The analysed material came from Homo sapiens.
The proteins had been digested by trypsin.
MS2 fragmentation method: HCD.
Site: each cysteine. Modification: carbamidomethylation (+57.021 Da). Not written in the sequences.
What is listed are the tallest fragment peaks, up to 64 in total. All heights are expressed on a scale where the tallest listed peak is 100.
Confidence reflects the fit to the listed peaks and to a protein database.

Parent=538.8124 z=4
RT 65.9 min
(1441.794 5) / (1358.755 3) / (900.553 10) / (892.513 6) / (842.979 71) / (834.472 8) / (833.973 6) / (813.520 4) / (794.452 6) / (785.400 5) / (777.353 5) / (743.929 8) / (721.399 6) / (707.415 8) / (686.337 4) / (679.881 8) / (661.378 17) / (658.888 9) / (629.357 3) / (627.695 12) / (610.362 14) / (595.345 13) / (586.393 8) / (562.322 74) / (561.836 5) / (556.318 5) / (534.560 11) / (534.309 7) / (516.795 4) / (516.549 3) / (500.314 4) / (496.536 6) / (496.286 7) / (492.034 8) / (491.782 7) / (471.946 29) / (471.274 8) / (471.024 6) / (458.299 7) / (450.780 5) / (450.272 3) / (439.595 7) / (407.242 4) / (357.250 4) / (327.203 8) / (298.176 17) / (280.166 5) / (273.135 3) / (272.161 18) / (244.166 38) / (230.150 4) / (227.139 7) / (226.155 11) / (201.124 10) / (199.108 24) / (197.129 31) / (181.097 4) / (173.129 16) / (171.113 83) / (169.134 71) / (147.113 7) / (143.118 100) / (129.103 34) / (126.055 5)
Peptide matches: {"AVTPVPTKTEEVSNLKTLPK": "99%"}
Modifications: none | Chemical formula: C96H166N24O31 | Calculated monoisotopic mass: 2151.2151 Da | Precursor mass error: +2.5 ppm | Share of listed intensity explained: 86% | Stretches of unproven order: A1-V2, N14-L15
Fragment matches: 129.10: y1-H2O | 143.12: a2 | 147.11: y1 | 169.13: int(PV-CO) | 171.11: b2 | 173.13: int(VT-CO) | 181.10: int(TP-H2O) | 197.13: int(PV) | 199.11: int(TP) | 201.12: int(VT) | 226.16: y2-H2O | 227.14: y2-NH3 | 230.15: int(TK) | 244.17: y2 | 272.16: b3 | 280.17: int(VTP-H2O) | 298.18: int(VTP) | 327.20: int(PTK) | 357.25: y3 | 450.27: b5-H2O | 450.78: y8++ | 458.30: y4 | 471.02: y17++++ | 471.27: y17++++ 13C | 496.29: y13+++ | 500.31: y9++ | 534.31: prec-H2O++++ | 534.56: prec-NH3++++ | 556.32: y10-NH3++ | 562.32: y15+++ | 586.39: y5 | 595.35: y16+++ | 627.70: y17+++ | 629.36: y11++ | 661.38: y18+++ | 679.88: y12++ | 686.34: int(PTKTEE) | 743.93: y13++ | 794.45: y14++ | 813.52: y7 | 833.97: y15-H2O++ | 834.47: y15-NH3++ | 842.98: y15++ | 892.51: y16++ | 900.55: y8 | 1358.76: y12